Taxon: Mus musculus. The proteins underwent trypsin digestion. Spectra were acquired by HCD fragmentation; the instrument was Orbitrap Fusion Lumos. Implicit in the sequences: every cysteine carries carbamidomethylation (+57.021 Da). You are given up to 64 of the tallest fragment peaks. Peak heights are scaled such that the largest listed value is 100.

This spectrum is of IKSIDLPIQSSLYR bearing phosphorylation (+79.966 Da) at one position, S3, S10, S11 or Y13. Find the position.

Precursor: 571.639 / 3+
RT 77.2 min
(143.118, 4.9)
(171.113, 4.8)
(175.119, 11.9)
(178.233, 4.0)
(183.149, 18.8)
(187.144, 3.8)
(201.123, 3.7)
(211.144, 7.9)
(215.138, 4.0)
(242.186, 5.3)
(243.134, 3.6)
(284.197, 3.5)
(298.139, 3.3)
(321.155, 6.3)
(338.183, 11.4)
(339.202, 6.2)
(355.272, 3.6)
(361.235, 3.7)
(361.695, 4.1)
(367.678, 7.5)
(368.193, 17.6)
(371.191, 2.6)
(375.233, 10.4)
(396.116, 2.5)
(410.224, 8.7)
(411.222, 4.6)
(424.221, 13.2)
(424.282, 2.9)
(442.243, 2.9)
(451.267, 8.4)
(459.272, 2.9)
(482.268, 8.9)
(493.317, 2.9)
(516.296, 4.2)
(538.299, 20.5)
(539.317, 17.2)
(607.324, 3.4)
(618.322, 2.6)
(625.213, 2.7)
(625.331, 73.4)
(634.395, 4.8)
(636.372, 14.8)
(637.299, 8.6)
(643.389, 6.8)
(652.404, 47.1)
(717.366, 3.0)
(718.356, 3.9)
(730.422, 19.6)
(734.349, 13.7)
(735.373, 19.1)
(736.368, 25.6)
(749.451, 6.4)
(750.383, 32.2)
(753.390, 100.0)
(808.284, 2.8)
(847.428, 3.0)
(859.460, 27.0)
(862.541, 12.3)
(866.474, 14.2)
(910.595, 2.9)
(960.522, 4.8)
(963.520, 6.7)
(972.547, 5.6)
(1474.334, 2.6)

The modification is placed on S3, which gives IKS[+79.9663]IDLPIQSSLYR. The fragment evidence, y5 at 625.331, b6 at 750.383 and y6 at 753.390, agrees with S3 but not with S10. It is S3, and not S11, that fits y5 at 625.331, b6 at 750.383 and y6 at 753.390. Supporting ion data: y5 at 625.331, b6 at 750.383 and y6 at 753.390. Fit: S3, not Y13.

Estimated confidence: 0.99
Annotation: 175.119 y1; 183.149 int(LP-CO); 201.123 int(SL); 211.144 int(LP); 242.186 b2; 321.155 y2-NH3; 338.183 y2; 339.202 int(PIQ); 368.193 y6-H2O++; 375.233 b7-H3PO4++; 396.116 int(S[+79.9663]ID); 424.221 b7++; 451.267 y3; 482.268 y8++; 538.299 y4; 539.317 b5-H3PO4; 607.324 y5-H2O; 625.331 y5; 637.299 b5; 652.404 b6-H3PO4; 735.373 y6-H2O; 736.368 y12++; 749.451 b7-H3PO4; 750.383 b6; 753.390 y6; 847.428 b7; 862.541 b8-H3PO4; 866.474 y7; 960.522 b8; 963.520 y8
Probably mixed in: GLIESALNLGR (2+), giving 171.113 b2; 284.197 b3; 459.272 y4; 643.389 y6; 730.422 y7; 859.460 y8; 972.547 y9